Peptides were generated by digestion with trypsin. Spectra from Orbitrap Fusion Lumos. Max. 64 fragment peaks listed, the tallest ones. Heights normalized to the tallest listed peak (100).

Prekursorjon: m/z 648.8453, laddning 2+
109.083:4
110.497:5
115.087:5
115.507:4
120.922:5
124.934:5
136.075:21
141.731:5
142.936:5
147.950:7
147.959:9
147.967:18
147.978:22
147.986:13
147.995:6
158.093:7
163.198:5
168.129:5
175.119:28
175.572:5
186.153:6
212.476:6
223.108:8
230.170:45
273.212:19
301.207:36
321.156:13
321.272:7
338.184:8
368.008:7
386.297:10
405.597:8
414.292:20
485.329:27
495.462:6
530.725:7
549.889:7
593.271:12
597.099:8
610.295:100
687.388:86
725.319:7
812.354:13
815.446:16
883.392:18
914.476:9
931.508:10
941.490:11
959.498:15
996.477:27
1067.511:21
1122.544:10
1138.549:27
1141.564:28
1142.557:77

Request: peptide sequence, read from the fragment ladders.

The precursor has m/z 648.8453 and charge 2+, which gives a neutral mass of 1295.676 Da.

Here is the y series, read from the C-terminus and starting from water plus a proton (19.018):
y1 175.119: +156.101 = R
y2 338.184: +163.065 = Y
y ion 610.295: +272.111 = a gap (residues unknown)
y ion 725.319: +115.024 = D
y ion 812.354: +87.035 = S
y ion 883.392: +71.038 = A
y ion 996.477: +113.085 = L/I
Step from the final y ion to the whole peptide (MH+): 300.21 = A with the terminal +229.16

The b ions, taken from the N-terminus, build up from a proton (1.007):
b1 301.207: +300.200 = A with the terminal +229.16
b2 414.292: +113.085 = L/I
b3 485.329: +71.037 = A
b5 687.388: +202.059 = a mass that would fit A + M, or C + V, or D + S
b6 815.446: +128.058 = Q
b8 959.498: +144.052 = a mass that would fit G + S
Last b -> MH+ - H2O (whole peptide): 319.17 = a mass that would fit R + Y

These singly charged ions give only part of the sequence: (tmt)-ALASDQ[144.052]YR. Any L could be I.

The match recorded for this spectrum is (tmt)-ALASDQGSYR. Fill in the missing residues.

The gap of 144.052 is GS, calculated 144.053.
Calculated mass 1295.667 Da; observed 1295.676 Da.

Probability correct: 0.90
Peaks accounted for: {"immonium Y": 136.08, "y1-NH3": 158.09, "y1": 175.12, "cleaved tag": 230.17, "a1": 273.21, "b1": 301.21, "y2-NH3": 321.16, "y2": 338.18, "a2": 386.30, "b2": 414.29, "b3": 485.33, "y5-NH3": 593.27, "y5": 610.30, "b5": 687.39, "y6": 725.32, "y7": 812.35, "b6": 815.45, "y8": 883.39, "a8": 931.51, "b8-H2O": 941.49, "b8": 959.50, "y9": 996.48}